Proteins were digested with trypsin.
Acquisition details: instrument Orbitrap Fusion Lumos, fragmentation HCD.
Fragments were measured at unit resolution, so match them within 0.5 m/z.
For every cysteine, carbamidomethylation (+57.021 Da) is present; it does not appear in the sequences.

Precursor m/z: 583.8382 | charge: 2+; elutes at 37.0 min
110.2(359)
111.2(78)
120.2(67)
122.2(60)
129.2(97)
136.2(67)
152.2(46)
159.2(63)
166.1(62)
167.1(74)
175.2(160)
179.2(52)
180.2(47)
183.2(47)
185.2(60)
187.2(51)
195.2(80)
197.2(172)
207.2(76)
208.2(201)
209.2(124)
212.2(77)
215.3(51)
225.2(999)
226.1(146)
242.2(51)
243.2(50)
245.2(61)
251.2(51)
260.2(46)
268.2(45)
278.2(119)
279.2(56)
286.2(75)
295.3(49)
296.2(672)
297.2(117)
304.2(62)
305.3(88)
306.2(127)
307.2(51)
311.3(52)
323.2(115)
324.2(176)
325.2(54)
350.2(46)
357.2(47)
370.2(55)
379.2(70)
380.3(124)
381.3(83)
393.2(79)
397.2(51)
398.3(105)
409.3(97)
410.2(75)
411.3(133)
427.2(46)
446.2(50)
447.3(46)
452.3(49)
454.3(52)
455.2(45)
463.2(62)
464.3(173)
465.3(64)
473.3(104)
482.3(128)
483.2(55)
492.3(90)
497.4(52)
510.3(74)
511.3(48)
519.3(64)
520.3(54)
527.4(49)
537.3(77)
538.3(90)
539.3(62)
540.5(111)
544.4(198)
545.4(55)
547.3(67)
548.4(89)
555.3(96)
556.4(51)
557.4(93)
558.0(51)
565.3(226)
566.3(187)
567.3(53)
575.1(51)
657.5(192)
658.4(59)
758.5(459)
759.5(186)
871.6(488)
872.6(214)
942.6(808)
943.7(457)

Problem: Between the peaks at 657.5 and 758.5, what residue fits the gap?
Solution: Gap 101.0: threonine (T), residue mass 101.0.

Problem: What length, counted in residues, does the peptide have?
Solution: Residue count: 11.

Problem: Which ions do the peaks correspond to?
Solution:
175.2,y1
473.3,y4
544.4,y5
657.5,y6
758.5,y7
871.6,y8
942.6,y9
540.5,y10 2+
225.2,b2
296.2,b3
409.3,b4
510.3,b5
286.2,y2-NH3
398.3,y3-H2O
207.2,b2-H2O
208.2,b2-NH3
278.2,b3-H2O
492.3,b5-H2O
197.2,a2
268.2,a3
110.2,immonium H
545.4,y5 iso1
658.4,y6 iso1
759.5,y7 iso1
872.6,y8 iso1
943.7,y9 iso1

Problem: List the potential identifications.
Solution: SHALTIAGLQR
Match probability: 0.99